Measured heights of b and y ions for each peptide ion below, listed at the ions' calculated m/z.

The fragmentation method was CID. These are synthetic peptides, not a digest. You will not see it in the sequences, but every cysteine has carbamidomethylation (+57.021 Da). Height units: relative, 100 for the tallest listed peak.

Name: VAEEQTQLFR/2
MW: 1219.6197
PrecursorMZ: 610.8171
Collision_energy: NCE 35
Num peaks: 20
175.119 14 y_1
300.155 17 b_3
322.187 100 y_2
396.722 8 y_6++
429.198 25 b_4
435.271 92 y_3
461.243 11 y_7++
525.764 42 y_8++
557.257 42 b_5
561.283 42 y_9++
563.330 78 y_4
658.304 19 b_6
664.378 100 y_5
786.363 28 b_7
792.436 72 y_6
899.447 36 b_8
921.479 64 y_7
1046.515 39 b_9
1050.521 44 y_8
1121.559 8 y_9

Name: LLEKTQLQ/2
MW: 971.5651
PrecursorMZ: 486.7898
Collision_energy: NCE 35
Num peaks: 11
147.076 19 y_1
227.175 67 b_2
242.660 48 b_4++
260.160 90 y_2
356.218 100 b_3
357.213 10 b_6++
373.706 57 y_6++
430.248 38 y_7++
713.419 38 b_6
826.503 24 b_7
859.488 57 y_7

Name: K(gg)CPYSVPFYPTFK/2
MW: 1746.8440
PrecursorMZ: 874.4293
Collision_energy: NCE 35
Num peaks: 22
294.181 2 y_2
395.229 1 y_3
403.176 27 b_2
473.726 3 b_7++
492.282 19 y_4
628.792 2 b_9++
655.345 5 y_5
663.292 7 b_4
750.324 6 b_5
753.360 6 y_12++
801.376 2 b_12++
802.413 2 y_6
849.392 48 b_6
899.466 78 y_7
946.445 1 b_7
998.535 10 y_8
1085.567 15 y_9
1093.514 4 b_8
1248.630 3 y_10
1256.577 17 b_9
1345.683 100 y_11
1505.713 2 y_12